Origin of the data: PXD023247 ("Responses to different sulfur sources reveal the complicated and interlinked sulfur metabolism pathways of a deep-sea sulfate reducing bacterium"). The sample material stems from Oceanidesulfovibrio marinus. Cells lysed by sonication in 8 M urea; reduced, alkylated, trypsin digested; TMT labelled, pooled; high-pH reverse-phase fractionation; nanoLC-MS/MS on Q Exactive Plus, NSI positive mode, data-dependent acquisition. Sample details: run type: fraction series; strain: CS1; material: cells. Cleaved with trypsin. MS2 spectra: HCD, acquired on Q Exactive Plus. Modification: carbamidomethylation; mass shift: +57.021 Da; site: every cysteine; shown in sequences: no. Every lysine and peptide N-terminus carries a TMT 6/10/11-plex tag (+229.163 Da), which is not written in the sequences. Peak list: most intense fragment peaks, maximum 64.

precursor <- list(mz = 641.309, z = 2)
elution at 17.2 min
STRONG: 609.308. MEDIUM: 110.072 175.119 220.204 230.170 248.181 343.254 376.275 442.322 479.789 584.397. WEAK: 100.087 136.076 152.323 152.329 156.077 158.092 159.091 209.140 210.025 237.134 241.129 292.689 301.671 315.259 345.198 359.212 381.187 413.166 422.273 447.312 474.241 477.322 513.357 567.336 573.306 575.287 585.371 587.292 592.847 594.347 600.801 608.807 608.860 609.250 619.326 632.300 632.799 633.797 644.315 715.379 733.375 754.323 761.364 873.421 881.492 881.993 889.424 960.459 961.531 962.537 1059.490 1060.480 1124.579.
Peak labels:
y1 +R: 175.119
b1 +D: 345.198
b2 +E: 474.241
b3 +T: 575.287
b4 +W: 761.364
b5 +Q: 889.424
b6 +A: 960.459
y1-17: 158.092
y7-64: 873.421
a4: 733.375
precursor-64^2+: 609.308
precursor-18^2+: 632.300
precursor-17^2+: 632.799
imm(W): 159.091
intact tag: 230.170
Proposed sequence: DETWQAM(ox)R (highly likely)
Modifications: oxidation on M7; Theoretical neutral mass: 1280.6022 Da; Intensity explained: 47%; Backbone bonds with an ion: 7 of 7; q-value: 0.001